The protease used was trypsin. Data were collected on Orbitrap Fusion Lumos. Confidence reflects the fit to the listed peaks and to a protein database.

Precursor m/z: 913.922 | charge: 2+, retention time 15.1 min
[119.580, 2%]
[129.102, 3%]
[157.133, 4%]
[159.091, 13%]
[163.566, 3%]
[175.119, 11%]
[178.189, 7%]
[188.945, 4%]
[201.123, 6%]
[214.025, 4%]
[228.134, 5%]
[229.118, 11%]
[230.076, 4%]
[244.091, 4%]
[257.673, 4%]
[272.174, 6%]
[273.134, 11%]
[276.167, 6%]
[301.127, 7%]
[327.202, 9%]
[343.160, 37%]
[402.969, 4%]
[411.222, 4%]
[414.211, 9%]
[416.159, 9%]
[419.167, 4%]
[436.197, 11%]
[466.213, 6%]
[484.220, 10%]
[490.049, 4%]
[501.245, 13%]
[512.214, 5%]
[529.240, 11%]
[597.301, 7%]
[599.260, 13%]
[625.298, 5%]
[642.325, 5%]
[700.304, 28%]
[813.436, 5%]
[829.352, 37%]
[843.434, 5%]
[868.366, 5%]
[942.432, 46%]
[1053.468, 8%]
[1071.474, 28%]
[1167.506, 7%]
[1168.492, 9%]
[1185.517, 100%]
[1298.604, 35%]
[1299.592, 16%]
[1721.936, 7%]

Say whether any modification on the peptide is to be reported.
Yes. What should be reported: carbamidomethylation on C12.

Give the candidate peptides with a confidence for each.
LDNWLNELETYC(cam)TR
ID confidence: confident

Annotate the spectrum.
mz,ion
159.091,imm. W
175.119,y1
201.123,a2
228.134,internal LN
229.118,b2
230.076,internal DN
244.091,internal NE
273.134,internal NW-CO
276.167,y2
301.127,internal NW
343.160,b3
414.211,internal NWL
416.159,internal DNW
419.167,y3-NH3
436.197,y3
501.245,a4
512.214,b4-NH3
529.240,b4
599.260,y4
625.298,b5-NH3
642.325,b5
700.304,y5
829.352,y6
942.432,y7
1053.468,y8-H2O
1071.474,y8
1167.506,y9-H2O
1168.492,y9-NH3
1185.517,y9
1298.604,y10

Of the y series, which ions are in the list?
y1, y2, y3, y4, y5, y6, y7, y8, y9 and y10.

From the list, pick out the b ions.
b2, b3, b4 and b5.

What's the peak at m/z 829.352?
mz=829.352; ion=y6; description=the last 6 residues (ETYCTR), charge 1+

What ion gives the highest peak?
Ion: y9. m/z: 1185.517. Corresponds to the last 9 residues (NELETYCTR), charge 1+.